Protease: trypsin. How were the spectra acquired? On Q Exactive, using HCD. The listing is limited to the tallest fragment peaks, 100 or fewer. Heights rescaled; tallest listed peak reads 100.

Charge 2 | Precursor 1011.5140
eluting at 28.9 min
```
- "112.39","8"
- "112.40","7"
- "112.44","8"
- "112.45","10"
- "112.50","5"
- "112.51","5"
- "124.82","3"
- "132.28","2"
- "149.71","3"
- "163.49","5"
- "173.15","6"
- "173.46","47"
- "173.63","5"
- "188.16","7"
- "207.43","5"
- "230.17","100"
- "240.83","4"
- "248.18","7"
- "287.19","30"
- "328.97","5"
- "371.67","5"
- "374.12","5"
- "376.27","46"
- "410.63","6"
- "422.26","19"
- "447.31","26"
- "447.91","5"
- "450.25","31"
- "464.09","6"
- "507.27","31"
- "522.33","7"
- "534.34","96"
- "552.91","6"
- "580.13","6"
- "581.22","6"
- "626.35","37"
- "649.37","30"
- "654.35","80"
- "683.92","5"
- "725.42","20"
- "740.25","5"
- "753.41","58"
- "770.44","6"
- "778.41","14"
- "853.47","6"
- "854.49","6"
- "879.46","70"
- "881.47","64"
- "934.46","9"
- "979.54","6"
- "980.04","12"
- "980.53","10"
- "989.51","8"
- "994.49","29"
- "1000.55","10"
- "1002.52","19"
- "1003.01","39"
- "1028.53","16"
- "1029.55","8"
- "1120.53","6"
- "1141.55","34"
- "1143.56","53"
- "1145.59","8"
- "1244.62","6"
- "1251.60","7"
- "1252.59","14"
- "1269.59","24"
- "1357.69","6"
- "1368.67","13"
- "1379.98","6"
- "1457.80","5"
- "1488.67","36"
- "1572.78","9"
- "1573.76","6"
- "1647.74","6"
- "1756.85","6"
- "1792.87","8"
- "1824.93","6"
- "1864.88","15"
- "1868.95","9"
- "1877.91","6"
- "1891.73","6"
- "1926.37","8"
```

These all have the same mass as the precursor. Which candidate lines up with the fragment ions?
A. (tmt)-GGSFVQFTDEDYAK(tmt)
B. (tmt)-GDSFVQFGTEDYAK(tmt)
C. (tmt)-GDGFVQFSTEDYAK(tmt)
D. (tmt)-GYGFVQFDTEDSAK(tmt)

(D)

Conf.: 99%
Interpreted peaks: 376.27: y1; 447.31: y2; 534.34: y3; 649.37: y4; 778.41: y5; 879.46: y6; 994.49: y7; 1141.55: y8; 1368.67: y10; 1572.78: y12; 287.19: b1; 450.25: b2; 507.27: b3; 654.35: b4; 753.41: b5; 881.47: b6; 1028.53: b7; 1143.56: b8; 1244.62: b9; 1488.67: b11; 1251.60: y9-H2O; 1252.59: y9-NH3; 422.26: a2; 626.35: a4; 725.42: a5; 1002.52: prec-H2O^2+; 1003.01: prec-NH3^2+; 230.17: whole tag